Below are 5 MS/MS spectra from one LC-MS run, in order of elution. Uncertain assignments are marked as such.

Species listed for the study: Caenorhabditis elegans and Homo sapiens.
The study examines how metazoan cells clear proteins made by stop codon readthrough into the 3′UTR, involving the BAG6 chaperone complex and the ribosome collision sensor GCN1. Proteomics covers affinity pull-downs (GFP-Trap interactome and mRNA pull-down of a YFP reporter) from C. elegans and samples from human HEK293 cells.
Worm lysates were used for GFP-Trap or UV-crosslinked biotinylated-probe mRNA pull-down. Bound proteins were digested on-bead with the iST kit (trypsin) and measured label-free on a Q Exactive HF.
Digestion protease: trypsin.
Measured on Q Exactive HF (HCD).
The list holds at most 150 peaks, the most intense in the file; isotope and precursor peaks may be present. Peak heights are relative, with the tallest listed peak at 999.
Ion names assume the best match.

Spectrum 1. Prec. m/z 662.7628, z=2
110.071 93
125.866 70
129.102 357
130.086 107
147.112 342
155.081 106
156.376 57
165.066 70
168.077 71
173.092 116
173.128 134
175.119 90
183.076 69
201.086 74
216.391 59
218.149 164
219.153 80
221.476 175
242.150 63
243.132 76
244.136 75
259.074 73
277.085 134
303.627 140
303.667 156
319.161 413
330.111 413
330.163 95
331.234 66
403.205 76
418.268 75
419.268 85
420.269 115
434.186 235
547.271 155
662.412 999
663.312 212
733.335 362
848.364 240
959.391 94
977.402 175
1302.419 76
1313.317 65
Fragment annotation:
y1: 147.112
y3: 319.161
y4: 434.186
y5: 547.271
y7: 733.335
y8: 848.364
y9: 977.402
b2: 201.086
y1-H2O: 129.102
y1-NH3: 130.086
y9-H2O: 959.391
b2-H2O: 183.076
b3-H2O: 330.111
a2: 173.092
int EI: 243.132
int M[+15.9949]E-H2O: 259.074
int M[+15.9949]E: 277.085
ID: EAM[+15.9949]EDGEIDGN[+0.9840]K - 0.98

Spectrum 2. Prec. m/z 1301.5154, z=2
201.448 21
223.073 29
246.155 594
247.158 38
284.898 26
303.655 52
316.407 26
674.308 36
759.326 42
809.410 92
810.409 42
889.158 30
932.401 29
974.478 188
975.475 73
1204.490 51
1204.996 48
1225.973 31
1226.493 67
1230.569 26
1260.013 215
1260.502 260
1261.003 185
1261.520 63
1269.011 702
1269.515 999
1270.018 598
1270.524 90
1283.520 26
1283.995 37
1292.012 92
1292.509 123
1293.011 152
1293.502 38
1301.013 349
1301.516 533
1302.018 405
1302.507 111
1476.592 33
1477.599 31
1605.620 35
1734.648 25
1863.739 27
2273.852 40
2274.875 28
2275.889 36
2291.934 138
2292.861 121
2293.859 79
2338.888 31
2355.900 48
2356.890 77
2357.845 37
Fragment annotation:
y2: 246.155
b6: 759.326
b12: 1476.592
b13: 1605.620
b15: 1863.739
b19: 2355.900
y6-CH4SO: 674.308
b19-NH3: 2338.888
precursor-CH4SO++: 1269.011
precursor-H2O++: 1292.012
precursor++: 1301.013
y2 13C: 247.158
precursor-CH4SO++ 13C: 1269.515
precursor-CH4SO++ 13C2: 1270.018
precursor-CH4SO++ 13C3: 1270.524
precursor-H2O++ 13C: 1292.509
precursor-H2O++ 13C2: 1293.011
precursor-H2O++ 13C3: 1293.502
precursor++ 13C: 1301.516
precursor++ 13C2: 1302.018
b12 13C: 1477.599
b19 13C: 2356.890
ID: ESRQEEMNSQQEEEEM[+15.9949]ETDAR as its M+1 isotope - 0.90

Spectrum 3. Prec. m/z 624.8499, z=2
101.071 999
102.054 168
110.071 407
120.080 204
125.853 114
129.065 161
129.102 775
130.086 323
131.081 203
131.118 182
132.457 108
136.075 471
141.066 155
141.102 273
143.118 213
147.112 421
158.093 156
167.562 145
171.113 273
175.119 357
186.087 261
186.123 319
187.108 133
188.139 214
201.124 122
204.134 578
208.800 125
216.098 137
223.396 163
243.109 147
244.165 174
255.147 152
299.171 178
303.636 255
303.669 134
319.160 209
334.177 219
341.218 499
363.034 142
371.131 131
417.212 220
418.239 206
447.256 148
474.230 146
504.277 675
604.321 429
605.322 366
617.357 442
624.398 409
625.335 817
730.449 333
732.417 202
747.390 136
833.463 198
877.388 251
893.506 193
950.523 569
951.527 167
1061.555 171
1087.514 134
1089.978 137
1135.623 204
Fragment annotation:
y1: 147.112
y2: 204.134
y3: 319.160
y4: 504.277
y5: 617.357
y6: 730.449
y7: 893.506
y7++: 447.256
y8: 950.523
y10: 1135.623
b2: 171.113
b3: 299.171
y1-H2O: 129.102
y1-NH3: 130.086
y2-H2O: 186.123
y2-NH3: 187.108
y9-NH3: 1061.555
a2: 143.118
int GQG: 243.109
int GYL: 334.177
Q immonium: 101.071
Y immonium: 136.075
y8 13C: 951.527
ID: IGQGYLIK[+57.0215]DGK - 0.75

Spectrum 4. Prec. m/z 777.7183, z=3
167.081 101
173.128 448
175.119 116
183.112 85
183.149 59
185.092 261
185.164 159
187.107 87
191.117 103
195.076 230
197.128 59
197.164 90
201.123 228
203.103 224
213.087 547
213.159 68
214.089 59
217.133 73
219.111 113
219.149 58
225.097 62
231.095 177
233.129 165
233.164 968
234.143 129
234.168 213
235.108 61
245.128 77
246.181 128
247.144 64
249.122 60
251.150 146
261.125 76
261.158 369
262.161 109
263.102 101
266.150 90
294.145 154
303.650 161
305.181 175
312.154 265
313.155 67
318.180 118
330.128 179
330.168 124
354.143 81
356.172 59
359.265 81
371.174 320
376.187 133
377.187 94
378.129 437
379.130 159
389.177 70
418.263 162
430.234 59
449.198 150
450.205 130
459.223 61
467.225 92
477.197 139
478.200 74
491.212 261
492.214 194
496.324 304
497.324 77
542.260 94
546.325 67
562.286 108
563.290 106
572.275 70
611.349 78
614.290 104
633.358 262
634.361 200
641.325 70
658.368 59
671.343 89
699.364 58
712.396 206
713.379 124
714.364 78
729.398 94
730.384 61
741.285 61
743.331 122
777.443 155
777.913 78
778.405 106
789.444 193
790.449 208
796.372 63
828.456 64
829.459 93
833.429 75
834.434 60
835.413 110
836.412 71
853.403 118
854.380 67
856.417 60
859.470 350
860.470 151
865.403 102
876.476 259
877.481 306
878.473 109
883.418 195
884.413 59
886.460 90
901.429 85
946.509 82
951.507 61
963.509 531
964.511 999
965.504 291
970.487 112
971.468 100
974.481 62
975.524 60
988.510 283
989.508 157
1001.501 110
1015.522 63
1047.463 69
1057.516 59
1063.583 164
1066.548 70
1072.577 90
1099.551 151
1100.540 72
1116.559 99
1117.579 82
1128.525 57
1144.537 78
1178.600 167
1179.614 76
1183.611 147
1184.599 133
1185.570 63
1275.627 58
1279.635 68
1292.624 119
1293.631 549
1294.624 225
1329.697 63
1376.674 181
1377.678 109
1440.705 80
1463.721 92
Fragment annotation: none made
ID: not identified

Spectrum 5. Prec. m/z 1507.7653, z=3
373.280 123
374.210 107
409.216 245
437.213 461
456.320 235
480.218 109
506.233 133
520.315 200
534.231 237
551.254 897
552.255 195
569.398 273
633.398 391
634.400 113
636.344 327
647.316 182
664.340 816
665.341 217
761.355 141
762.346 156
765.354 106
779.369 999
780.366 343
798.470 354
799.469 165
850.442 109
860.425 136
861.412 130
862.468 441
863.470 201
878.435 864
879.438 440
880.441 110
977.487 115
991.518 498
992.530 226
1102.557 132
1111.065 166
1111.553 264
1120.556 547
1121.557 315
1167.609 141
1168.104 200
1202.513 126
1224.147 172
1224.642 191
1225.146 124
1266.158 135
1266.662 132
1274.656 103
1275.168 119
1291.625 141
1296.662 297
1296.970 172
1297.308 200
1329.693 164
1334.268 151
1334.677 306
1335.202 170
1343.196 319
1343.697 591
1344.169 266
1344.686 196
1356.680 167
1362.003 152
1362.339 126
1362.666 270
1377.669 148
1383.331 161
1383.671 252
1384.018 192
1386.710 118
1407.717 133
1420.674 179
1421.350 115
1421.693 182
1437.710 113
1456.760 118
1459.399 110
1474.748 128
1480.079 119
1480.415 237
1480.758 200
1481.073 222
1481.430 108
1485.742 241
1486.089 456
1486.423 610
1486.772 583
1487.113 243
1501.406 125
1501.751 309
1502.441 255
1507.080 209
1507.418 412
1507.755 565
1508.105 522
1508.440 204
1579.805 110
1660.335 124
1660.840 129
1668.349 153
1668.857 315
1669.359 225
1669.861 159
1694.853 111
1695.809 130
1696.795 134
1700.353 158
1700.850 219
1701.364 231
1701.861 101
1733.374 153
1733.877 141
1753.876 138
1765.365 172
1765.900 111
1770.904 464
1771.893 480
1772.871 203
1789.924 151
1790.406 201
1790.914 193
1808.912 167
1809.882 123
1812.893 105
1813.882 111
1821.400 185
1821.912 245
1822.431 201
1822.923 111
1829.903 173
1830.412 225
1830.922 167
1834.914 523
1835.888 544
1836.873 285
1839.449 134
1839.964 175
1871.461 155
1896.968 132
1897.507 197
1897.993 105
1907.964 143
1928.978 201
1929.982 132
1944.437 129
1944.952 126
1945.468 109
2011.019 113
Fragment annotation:
y5: 664.340
y6: 779.369
y7: 878.435
y8: 991.518
y24++: 1356.680
b32++: 1821.400
y5-NH3: 647.316
y6-H2O: 761.355
y6-NH3: 762.346
y7-H2O: 860.425
y7-NH3: 861.412
b32-NH3++: 1812.893
precursor-NH3+++: 1501.406
y5 13C: 665.341
y6 13C: 780.366
y7 13C: 879.438
y7 13C2: 880.441
y8 13C: 992.530
precursor-NH3+++ 13C: 1501.751
b32++ 13C: 1821.912
ID: NLLEM[+15.9949]TFEC[+57.0215]QNLGKLTTVQIGHDNSGLLAKWLVDC[+57.0215]VMVR as its M+2 isotope - 0.50